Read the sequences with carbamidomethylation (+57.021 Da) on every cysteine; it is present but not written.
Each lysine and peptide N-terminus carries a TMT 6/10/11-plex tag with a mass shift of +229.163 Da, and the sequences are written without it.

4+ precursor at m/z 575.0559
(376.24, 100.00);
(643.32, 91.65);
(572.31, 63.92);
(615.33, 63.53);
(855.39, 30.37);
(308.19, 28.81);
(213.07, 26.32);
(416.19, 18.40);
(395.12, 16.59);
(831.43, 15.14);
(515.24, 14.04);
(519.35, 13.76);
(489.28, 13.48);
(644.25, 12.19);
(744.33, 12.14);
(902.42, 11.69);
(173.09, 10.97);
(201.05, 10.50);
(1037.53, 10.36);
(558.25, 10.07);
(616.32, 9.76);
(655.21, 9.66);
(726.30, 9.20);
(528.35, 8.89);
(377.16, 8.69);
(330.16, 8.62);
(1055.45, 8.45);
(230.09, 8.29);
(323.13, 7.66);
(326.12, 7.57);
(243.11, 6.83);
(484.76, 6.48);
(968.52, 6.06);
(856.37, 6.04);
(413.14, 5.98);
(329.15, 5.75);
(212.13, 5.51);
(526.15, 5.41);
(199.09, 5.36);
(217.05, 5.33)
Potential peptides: {"VSVGAPDLSLEASEGS[Phospho]IK": "very likely, 90%", "VSVGAPDLSLEAS[Phospho]EGSIK": "long shot, 5%"}
These differ only in where the modification sits.
Explained intensity: 79%
Bond coverage: 10 of 17
Organism: Homo sapiens
Observed mass: 2296.194 Da
Annotation under the best match: 376.24 -> y(1); 489.28 -> y(2); 329.15 -> b(1); 416.19 -> b(2); 515.24 -> b(3); 572.31 -> b(4); 643.32 -> b(5); 855.39 -> b(7); 968.52 -> b(8); 484.76 -> b(8)++; 1055.45 -> b(9); 528.35 -> b(9)++; 558.25 -> y(3)-H3PO4; 615.33 -> y(4)-H3PO4; 308.19 -> y(4)-H3PO4++; 744.33 -> y(5)-H3PO4; 831.43 -> y(6)-H3PO4; 902.42 -> y(7)-H3PO4; 1037.53 -> b(9)-H2O; 519.35 -> b(9)-H2O++; 377.16 -> y(1) isotope; 616.32 -> y(4)-H3PO4 isotope; 644.25 -> b(5) isotope; 856.37 -> b(7) isotope

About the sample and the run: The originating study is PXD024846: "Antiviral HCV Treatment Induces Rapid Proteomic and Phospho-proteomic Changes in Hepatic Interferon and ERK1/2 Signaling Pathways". In terms of species, the sample is from Homo sapiens. The sample: material: liver biopsy; clinical group: chronic hepatitis C virus infection; treatment: before and after direct-acting antiviral therapy mixed in TMT plex. Measurements were performed with Orbitrap Fusion as the instrument. Expect fragment mass errors of up to 0.5 m/z.